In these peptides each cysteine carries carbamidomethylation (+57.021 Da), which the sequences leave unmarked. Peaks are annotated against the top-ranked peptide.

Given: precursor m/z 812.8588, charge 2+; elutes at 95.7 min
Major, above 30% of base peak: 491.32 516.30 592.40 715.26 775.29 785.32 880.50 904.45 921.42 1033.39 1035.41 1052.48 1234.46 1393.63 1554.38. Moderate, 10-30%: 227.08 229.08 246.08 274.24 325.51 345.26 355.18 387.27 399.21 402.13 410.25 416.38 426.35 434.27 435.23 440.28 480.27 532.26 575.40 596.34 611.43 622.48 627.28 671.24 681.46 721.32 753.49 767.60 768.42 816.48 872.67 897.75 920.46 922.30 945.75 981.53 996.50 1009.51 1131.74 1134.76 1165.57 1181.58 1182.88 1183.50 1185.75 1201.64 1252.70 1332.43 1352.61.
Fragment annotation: b9 at 904.45, y5 at 592.40, y9 at 1052.48, y8 at 921.42, b10 at 1033.39, y4 at 491.32, y8 13C at 922.30, y11 at 1252.70, y3 at 434.27, a4 at 345.26, y10 at 1181.58, a3 at 246.08, y6 at 721.32, b5-H2O at 426.35, b4-H2O at 355.18, b3 at 274.24, a5 or y3-H2O at 416.38, y5-NH3 at 575.40
What it could be:
1. TGDVAEMEAETGQMR (very high)
PTMs: none
Calculated monoisotopic mass: 1623.6869 Da
Share of listed intensity explained: 42%
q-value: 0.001
Precursor neutral mass: 1623.703 Da
Residues whose order the peaks leave open: T1-D3, E8-A9, Q13-R15

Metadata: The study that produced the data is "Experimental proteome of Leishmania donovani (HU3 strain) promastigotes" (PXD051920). The sample analysed here came from Leishmania donovani. Sample details: strain: HU3; material: promastigote cells; time: mid-logarithmic growth phase; medium: RPMI with 10% fetal bovine serum and hemin. Digestion enzyme: trypsin. Measured on LTQ Orbitrap Velos. Low-resolution MS/MS; allow 0.5 m/z on fragment masses.